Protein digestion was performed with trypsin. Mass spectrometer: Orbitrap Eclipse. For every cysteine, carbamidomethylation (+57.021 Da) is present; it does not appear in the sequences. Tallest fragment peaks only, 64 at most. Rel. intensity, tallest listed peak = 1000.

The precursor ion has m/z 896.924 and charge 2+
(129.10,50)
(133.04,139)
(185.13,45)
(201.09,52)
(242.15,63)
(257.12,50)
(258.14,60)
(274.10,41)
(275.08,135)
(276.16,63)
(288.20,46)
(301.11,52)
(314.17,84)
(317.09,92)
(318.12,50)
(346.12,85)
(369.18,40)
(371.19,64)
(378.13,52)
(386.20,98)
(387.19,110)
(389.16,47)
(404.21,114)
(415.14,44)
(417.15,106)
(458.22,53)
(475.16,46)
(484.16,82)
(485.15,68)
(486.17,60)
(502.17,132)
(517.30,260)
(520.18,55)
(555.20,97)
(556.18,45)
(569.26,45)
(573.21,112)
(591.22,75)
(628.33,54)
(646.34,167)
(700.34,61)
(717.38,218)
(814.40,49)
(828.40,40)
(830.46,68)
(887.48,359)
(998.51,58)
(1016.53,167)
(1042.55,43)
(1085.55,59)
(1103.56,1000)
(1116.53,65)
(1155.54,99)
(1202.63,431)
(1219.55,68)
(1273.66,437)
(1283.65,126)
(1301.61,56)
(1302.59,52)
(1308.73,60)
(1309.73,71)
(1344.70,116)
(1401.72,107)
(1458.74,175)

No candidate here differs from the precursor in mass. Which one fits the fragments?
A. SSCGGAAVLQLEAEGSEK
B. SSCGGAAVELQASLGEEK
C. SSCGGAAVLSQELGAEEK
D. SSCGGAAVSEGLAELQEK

D, SSCGGAAVSEGLAELQEK. Totals of matched b and y ions: 9 for A, 9 for B, 10 for C and 16 for D.

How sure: 0.99
Interpreted peaks: 276.16 y2, 404.21 y3, 517.30 y4, 646.34 y5, 717.38 y6, 830.46 y7, 887.48 y8, 1016.53 y9, 1103.56 y10, 1202.63 y11, 1273.66 y12, 1344.70 y13, 1401.72 y14, 1458.74 y15, 520.18 b6, 591.22 b7, 129.10 y1-H2O, 258.14 y2-H2O, 386.20 y3-H2O, 387.19 y3-NH3, 628.33 y5-H2O, 998.51 y9-H2O, 1085.55 y10-H2O, 317.09 b3-H2O, 502.17 b6-H2O, 573.21 b7-H2O, 185.13 internal-LA, 201.09 internal-AE, 242.15 internal-LQ, 257.12 internal-GGAA, 274.10 internal-SEG, 275.08 internal-CGG, 314.17 internal-LAE, 346.12 internal-CGGA, 371.19 internal-ELQ, 133.04 C(cam) immonium